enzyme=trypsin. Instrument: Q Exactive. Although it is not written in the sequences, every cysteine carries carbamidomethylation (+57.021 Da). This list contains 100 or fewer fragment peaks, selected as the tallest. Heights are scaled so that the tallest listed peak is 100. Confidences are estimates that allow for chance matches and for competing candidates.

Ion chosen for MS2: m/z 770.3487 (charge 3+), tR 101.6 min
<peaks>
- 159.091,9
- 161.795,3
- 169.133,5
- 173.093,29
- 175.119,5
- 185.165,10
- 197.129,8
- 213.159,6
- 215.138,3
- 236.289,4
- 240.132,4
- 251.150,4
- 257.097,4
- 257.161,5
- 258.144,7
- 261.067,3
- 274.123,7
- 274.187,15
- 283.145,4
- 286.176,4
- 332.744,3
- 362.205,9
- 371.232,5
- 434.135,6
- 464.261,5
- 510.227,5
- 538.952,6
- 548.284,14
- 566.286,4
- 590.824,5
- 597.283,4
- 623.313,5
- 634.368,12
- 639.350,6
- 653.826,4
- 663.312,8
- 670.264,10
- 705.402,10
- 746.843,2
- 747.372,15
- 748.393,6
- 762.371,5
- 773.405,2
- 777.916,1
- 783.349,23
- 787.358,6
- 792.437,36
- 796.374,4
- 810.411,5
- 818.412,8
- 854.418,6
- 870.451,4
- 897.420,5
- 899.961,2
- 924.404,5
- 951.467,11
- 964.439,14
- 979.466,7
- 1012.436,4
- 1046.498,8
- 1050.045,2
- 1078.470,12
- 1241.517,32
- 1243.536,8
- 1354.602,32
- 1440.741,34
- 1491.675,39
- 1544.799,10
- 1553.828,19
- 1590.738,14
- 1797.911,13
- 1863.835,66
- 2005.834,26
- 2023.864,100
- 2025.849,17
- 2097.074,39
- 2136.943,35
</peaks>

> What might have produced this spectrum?
* TAICGTDVHIYNWDDWSQK [confident, 99%]

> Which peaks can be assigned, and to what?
{"y3": 362.205, "y4": 548.284, "y5": 663.312, "y8": 1078.470, "y9": 1241.517, "y10": 1354.602, "y11": 1491.675, "y12": 1590.738, "y15": 1863.835, "y16": 2023.864, "y16^2+": 1012.436, "y17": 2136.943, "b2": 173.093, "b3": 286.176, "y2-H2O": 257.161, "y2-NH3": 258.144, "y12-NH3^2+": 787.358, "int HI": 251.150, "int IC": 274.123, "int CGTD": 434.135, "Imm-W": 159.091}
Another precursor seems to contribute: IVPVYKGNYEQNLSAGIAAFR [z=3] - y1 175.119, b2 213.159, y4 464.261, y6 634.368, y7 705.402, y8 792.437